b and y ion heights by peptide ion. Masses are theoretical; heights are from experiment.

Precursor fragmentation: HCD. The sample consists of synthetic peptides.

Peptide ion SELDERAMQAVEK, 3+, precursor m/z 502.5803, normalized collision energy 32
147.1128 21 y1
217.0819 49 b2
276.1554 21 y2
330.1660 2 b3
375.2238 6 y3
446.2609 8 y4
466.7527 6 y8^2
531.2740 75 y9^2
574.3195 3 y5
588.7875 43 y10^2
645.3295 100 y11^2
705.3600 2 y6
709.8508 12 y12^2
776.3971 2 y7

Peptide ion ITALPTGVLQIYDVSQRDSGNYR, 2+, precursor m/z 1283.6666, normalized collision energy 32
175.1190 15 y1
286.1761 12 b3
338.1823 9 y2
596.2787 100 y5
711.3057 9 y6
753.4505 11 b8
786.8737 6 y13^2
866.5346 5 b9
907.4450 8 y15^2
985.4899 13 y17^2
994.5931 7 b10
1084.5402 30 y19^2
1107.6772 9 b11
1141.0822 8 y20^2
1176.6007 8 y21^2
1181.5658 77 y10
1270.7406 5 b12
1385.7675 18 b13
1459.6560 6 y12
1700.7987 5 y14
1971.0546 24 b18

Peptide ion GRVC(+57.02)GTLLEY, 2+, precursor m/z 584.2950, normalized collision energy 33
182.0812 58 y1
214.1299 2 b2
311.1237 4 y2
313.1983 2 b3
316.1527 4 b6^2
372.6947 6 b7^2
429.2367 2 b8^2
473.2289 4 b4
530.2504 3 b5
631.2980 25 b6
744.3821 100 b7
857.4662 73 b8
986.5088 52 b9

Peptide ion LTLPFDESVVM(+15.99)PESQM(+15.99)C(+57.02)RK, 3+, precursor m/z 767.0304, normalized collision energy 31
147.1128 12 y1
215.1390 60 b2
425.2758 3 b4
463.2446 4 y3
526.2366 28 y8^2
599.7543 18 y9^2
610.2800 6 y4
649.2885 20 y10^2
698.8227 7 y11^2
738.3386 8 y5
742.3387 25 y12^2
806.8600 18 y13^2
825.3705 23 y6
864.3735 50 y14^2
937.9077 39 y15^2
954.4131 98 y7
986.4341 96 y16^2
1042.9761 11 y17^2
1051.4659 100 y8
1093.5000 6 y18^2
1198.5013 25 y9
1297.5697 16 y10
1396.6382 3 y11
1483.6702 5 y12

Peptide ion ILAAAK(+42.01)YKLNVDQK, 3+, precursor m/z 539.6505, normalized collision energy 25
227.1754 11 b2
275.1714 3 y2
298.2125 2 b3
589.3324 2 y9^2
624.8510 6 y10^2
660.3695 11 y11^2
695.8881 100 y12^2
716.3937 1 y6
752.4301 24 y13^2
1007.5520 1 y8

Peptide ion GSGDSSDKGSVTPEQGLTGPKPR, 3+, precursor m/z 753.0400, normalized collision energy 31
145.0608 8 b2
175.1190 5 y1
272.1717 14 y2
277.6741 9 y5^2
317.1092 5 b4
328.1979 17 y6^2
384.7400 12 y7^2
413.2507 11 y8^2
477.2800 19 y9^2
491.1732 6 b6
497.3195 16 y4
539.7360 11 b12^2
541.8013 8 y10^2
554.3409 47 y5
590.3276 100 y11^2
606.2002 9 b7
640.8515 23 y12^2
655.3886 69 y6
733.9017 5 y14^2
745.3237 12 b16^2
762.4125 14 y15^2
768.4727 11 y7
825.4941 72 y8
878.3486 12 b10
927.4894 6 y18^2
953.5527 41 y9
971.0054 9 y19^2
977.4171 27 b11
1057.0297 5 y21^2
1078.4647 61 b12
1082.5953 20 y10
1179.6481 55 y11
1304.5601 11 b14

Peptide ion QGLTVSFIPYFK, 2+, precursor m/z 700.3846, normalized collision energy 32
147.1128 6 y1
186.0873 16 b2
294.1812 23 y2
299.1714 21 b3
400.2191 3 b4
457.2445 5 y3
554.2973 100 y4
667.3813 8 y5
814.4498 7 y6
901.4818 33 y7
1000.5502 12 y8
1101.5979 12 y9
1214.6820 3 y10
1271.7035 2 y11

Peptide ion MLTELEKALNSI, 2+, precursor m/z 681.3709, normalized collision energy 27
132.1019 19 y1
219.1339 56 y2
245.1318 70 b2
333.1768 22 y3
346.1795 25 b3
475.2221 21 b4
517.2980 8 y5
559.3086 16 y10^2
588.3062 10 b5
615.8506 11 y11^2
645.3930 23 y6
774.4356 61 y7
845.4437 7 b7
887.5197 58 y8
916.4808 22 b8
1016.5623 35 y9
1029.5649 44 b9
1117.6100 100 y10
1143.6078 28 b10
1230.6940 13 y11

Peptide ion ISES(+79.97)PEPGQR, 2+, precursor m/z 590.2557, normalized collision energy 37
175.1190 7 y1
201.1234 9 b2
303.1775 1 y2
342.1772 6 y6^2
360.1990 4 y3
457.2518 100 y4
586.2944 9 y5
683.3471 46 y6
850.3455 2 y7
1066.4200 3 y9

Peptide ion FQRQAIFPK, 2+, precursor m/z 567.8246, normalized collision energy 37
147.1128 27 y1
244.1656 100 y2
276.1343 3 b2
280.6506 1 b4^2
316.1692 7 b5^2
372.7112 1 b6^2
391.2340 13 y3
432.2354 10 b3
560.2939 5 b4
631.3311 32 b5
744.4152 52 b6
859.5148 2 y7
891.4835 49 b7

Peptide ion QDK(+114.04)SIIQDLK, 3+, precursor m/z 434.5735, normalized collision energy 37
147.1128 65 y1
244.0928 52 b2
260.1969 100 y2
375.2238 43 y3
503.2824 50 y4
573.2627 5 b4
616.3665 59 y5
686.3468 3 b5
729.4505 7 y6
816.4825 8 y7

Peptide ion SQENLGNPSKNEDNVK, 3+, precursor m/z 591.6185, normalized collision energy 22
147.1128 3 y1
216.0979 32 b2
345.1405 5 b3
360.2242 1 y3
459.1834 3 b4
475.2511 2 y4
528.2595 1 b10^2
572.2675 7 b5
572.7833 17 y10^2
585.2809 4 b11^2
601.2940 37 y11^2
604.2937 3 y5
629.2889 3 b6
649.8022 2 b12^2
657.8361 11 y12^2
714.8575 20 y13^2
718.3366 10 y6
779.3788 100 y14^2
843.4081 2 y15^2
1144.5593 2 y10
1201.5808 2 y11

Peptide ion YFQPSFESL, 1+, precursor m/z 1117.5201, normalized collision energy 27
219.1339 2 y2
311.1390 8 b2
439.1976 12 b3
495.2449 3 y4
536.2504 2 b4
623.2824 3 b5
679.3297 100 y6
770.3508 5 b6
807.3883 7 y7
899.3934 8 b7
986.4254 2 b8